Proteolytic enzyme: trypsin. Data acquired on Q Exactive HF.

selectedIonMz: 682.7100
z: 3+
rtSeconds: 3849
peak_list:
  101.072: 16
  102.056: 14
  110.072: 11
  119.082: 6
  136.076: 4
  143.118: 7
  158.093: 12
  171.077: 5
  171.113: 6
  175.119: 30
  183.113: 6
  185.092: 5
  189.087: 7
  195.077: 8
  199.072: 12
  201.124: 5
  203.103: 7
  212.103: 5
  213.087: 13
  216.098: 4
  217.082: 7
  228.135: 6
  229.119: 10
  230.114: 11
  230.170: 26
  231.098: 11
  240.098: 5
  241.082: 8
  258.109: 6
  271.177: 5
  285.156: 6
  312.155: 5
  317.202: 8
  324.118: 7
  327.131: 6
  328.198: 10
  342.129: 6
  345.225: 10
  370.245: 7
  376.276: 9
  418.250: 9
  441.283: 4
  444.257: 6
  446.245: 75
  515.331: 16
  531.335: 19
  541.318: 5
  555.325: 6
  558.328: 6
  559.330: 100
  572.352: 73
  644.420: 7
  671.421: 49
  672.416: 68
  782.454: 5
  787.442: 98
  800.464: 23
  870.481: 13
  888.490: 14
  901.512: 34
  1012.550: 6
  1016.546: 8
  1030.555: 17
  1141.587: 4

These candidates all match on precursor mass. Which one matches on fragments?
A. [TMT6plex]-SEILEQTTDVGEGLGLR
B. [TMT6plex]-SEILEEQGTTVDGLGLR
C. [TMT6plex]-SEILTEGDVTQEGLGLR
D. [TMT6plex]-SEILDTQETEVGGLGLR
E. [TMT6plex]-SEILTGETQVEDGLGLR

Answer: D
b and y ions with a match: 10 for A, 7 for B, 7 for C, 15 for D and 7 for E.

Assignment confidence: good, 90%
Assignments: 101.072 imm. Q; 102.056 imm. E; 143.118 GL-CO internal; 158.093 y1-NH3; 171.113 GL internal; 175.119 y1; 189.087 DT-CO internal; 199.072 DT-H2O internal; 201.124 LD-CO internal; 203.103 ET-CO internal; 212.103 TQ-H2O internal; 213.087 ET-H2O internal; 217.082 DT internal; 228.135 GGL internal; 229.119 LD internal; 230.114 TQ internal; 230.170 intact tag; 231.098 ET internal; 240.098 QE-H2O internal; 258.109 QE internal; 271.177 y2-NH3; 285.156 GGLG internal; 317.202 b1; 328.198 y3-NH3; 345.225 y3; 418.250 a2; 441.283 y4-NH3; 446.245 b2; 515.331 y5; 531.335 a3; 541.318 b3-H2O; 555.325 y6-NH3; 559.330 b3; 572.352 y6; 644.420 a4; 671.421 y7; 672.416 b4; 782.454 y8-H2O; 787.442 b5; 800.464 y8; 870.481 b6-H2O; 888.490 b6; 901.512 y9; 1012.550 y10-H2O; 1016.546 b7; 1030.555 y10; 1141.587 y11-NH3